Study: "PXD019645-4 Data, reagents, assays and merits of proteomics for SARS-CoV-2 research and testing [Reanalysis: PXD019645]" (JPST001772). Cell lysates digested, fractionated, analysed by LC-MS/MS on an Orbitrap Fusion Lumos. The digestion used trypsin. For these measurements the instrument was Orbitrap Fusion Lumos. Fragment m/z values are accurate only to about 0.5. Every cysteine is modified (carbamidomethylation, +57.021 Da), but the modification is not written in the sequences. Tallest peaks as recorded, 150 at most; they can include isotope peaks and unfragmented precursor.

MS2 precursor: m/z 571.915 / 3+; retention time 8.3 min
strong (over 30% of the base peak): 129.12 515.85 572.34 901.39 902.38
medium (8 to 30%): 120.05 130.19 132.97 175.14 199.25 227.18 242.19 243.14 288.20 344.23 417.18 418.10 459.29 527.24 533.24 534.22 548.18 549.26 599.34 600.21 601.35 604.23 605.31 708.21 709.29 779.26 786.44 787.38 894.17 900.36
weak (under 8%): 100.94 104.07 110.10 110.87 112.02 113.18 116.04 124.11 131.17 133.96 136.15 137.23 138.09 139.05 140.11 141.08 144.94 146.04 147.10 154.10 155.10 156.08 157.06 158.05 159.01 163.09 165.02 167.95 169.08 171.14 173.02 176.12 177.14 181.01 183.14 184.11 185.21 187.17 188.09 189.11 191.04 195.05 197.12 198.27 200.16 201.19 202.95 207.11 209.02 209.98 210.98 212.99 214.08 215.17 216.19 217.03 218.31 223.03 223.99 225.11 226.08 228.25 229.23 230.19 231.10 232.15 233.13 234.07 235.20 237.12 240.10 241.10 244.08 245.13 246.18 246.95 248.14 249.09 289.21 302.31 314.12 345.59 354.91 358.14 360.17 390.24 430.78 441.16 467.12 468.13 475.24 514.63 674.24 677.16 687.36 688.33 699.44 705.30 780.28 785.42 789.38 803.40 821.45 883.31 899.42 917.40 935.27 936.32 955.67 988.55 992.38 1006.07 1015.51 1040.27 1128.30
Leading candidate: RGGFDATDDACMELR [99%]
Elemental formula: C68H108N22O26S2
Monoisotopic mass: 1712.7247 Da
Cleavages seen: 10 of 14
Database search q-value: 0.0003
Residues whose order the peaks leave open: R1-D5
Annotation:
M immonium	104.07
F immonium	120.05
a1	129.12
y1-H2O	157.06
y1	175.14
a3	243.14
y2	288.20
b7-H2O²⁺	344.23
y3	417.18
b9-H2O²⁺	459.29
b5	533.24
y4	548.18
b6	604.23
b7	705.30
y5	708.21
y6 or y14²⁺	779.26
y7	894.17
b9	935.27